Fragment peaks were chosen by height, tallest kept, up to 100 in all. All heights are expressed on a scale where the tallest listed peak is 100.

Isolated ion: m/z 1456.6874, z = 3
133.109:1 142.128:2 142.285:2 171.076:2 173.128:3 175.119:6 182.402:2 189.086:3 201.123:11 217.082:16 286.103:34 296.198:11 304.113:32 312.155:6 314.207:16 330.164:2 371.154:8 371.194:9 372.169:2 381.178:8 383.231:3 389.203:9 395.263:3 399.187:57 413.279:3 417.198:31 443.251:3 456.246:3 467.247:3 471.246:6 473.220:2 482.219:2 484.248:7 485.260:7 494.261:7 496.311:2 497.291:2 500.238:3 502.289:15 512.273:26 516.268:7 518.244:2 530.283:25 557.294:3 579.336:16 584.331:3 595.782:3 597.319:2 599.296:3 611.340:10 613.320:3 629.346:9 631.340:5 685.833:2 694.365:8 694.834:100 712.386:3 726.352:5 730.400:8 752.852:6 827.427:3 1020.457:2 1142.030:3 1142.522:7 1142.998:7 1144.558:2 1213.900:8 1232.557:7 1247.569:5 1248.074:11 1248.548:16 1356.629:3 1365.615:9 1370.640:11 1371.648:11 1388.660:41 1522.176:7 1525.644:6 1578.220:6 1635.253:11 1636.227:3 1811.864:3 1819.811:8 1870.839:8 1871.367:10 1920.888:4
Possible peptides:
1. SESLLVTPSADILEPSPHPDMLC[Carbamidomethyl]FVEDPTFGYEDFTRR (confidence 90%)
PTMs: carbamidomethylation on C23; Explained intensity: 70%; Cleavages seen: 12 of 37; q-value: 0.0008; Residues whose order the peaks leave open: S1-E2, P8-I12, L13-D27, P28-T29, F30-E33, F35-R37
Ion assignments: 175.119 y1 +R, 579.336 y4 +FTR, 694.365 y5 +D, 595.782 y9++, 1388.660 y11 +PT, 694.834 y11++, 1578.220 y26++, 1819.811 y31++, 217.082 b2 +SE, 304.113 b3 +S, 417.198 b4 +L, 530.283 b5 +L, 629.346 b6 +V, 730.400 b7 +T, 1370.640 y11-H2O, 1371.648 y11-NH3, 685.833 y11-H2O++, 286.103 b3-H2O, 399.187 b4-H2O, 512.273 b5-H2O, 611.340 b6-H2O, 712.386 b7-H2O, 189.086 a2, 389.203 a4, 502.289 a5, 173.128 internal SL-CO, 201.123 internal SL, 296.198 internal SLL-H2O, 312.155 internal ESL-H2O, 314.207 internal SLL, 330.164 internal ESL, 371.154 internal PSAD, 413.279 internal SLLV, 443.251 internal ESLL, 471.246 internal DILE

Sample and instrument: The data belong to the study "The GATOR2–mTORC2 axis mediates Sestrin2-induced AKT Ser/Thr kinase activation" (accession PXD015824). Sample organism: Homo sapiens. Protein cleavage by trypsin. MS instrument: Orbitrap Fusion | fragmentation: HCD.